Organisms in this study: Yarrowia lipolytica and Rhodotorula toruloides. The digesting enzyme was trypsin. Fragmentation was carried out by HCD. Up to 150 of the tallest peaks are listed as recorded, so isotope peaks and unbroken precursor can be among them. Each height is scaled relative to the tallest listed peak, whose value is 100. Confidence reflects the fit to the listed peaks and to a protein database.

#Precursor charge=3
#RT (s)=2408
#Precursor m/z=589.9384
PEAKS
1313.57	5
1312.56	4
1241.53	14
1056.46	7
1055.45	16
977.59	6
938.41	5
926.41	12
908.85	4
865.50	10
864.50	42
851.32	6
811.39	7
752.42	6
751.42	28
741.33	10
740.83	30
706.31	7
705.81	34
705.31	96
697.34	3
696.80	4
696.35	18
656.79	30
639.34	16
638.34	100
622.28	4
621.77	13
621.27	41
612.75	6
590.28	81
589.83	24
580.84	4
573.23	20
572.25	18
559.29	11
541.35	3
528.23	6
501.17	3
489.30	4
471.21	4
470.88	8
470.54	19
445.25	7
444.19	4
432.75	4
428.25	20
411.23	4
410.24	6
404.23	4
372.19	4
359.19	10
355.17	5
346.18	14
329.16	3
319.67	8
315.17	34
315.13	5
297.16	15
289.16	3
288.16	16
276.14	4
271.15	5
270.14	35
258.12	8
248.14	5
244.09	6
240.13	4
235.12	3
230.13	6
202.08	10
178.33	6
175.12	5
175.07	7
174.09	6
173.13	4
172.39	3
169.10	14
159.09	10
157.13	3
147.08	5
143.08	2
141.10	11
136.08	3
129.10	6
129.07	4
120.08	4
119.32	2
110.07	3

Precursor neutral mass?
1766.793 Da [(m/z − 1.00728) × 3].

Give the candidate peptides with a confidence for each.
SSIAPAWEDDHNVGGGR (firm, 99%)

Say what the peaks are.
110.07: immonium H, 141.10: int(AP-CO), 147.08: a2, 159.09: immonium W, 169.10: int(AP), 175.07: b2, 175.12: y1, 230.13: int(AW-CO), 240.13: int(APA), 258.12: int(AW), 270.14: b3-H2O, 271.15: b3-H2O M+1, 288.16: b3, 289.16: b3 M+1, 346.18: y4, 359.19: b4, 445.25: y5, 528.23: y10(2+), 559.29: y6, 612.75: y11-NH3(2+), 621.27: y11(2+), 621.77: y11(2+) M+1, 656.79: y12(2+), 696.35: y7, 696.80: y13-NH3(2+), 697.34: y7 M+1, 705.31: y13(2+), 705.81: y13(2+) M+1, 706.31: y13(2+) M+2, 740.83: y14(2+), 741.33: y14(2+) M+1, 811.39: y8, 926.41: y9, 1055.45: y10, 1056.46: y10 M+1, 1241.53: y11, 1312.56: y12, 1313.57: y12 M+1

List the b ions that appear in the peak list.
b2, b3 and b4.

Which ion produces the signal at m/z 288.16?
The peak at m/z 288.16 comes from b3, that is, the first 3 residues (SSI), charge 1+.

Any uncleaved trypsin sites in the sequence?
There are none.